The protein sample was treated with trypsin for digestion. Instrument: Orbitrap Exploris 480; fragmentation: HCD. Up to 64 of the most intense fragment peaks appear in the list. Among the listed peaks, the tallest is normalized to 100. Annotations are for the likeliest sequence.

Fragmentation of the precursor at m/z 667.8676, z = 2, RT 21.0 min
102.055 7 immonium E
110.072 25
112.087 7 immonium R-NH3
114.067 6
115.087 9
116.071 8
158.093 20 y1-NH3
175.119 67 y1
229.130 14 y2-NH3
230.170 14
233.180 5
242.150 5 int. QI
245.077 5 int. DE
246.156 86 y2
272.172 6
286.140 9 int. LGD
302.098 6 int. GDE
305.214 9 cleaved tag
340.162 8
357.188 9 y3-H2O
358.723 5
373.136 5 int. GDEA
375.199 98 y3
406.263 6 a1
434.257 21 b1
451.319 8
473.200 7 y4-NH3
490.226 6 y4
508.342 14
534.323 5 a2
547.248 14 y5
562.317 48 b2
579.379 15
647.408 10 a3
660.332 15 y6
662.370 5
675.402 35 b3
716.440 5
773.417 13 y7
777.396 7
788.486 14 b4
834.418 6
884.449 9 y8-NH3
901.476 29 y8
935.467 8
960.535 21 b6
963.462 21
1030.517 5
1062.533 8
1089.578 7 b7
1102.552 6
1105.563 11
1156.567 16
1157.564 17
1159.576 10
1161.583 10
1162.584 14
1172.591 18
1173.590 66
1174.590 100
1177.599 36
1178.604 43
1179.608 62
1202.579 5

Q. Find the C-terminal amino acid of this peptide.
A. Arginine [R].

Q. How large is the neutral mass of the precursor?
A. It is 1333.721 Da, since (m/z − 1.00728) × 2 gives that value.

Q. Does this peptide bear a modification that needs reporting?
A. Yes, a TMTpro tag on the N-terminus.

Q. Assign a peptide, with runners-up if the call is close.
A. (+304.21)-EQILGDEAR (prob. 0.99)

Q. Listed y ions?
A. y1, y2, y3, y4, y5, y6, y7 and y8.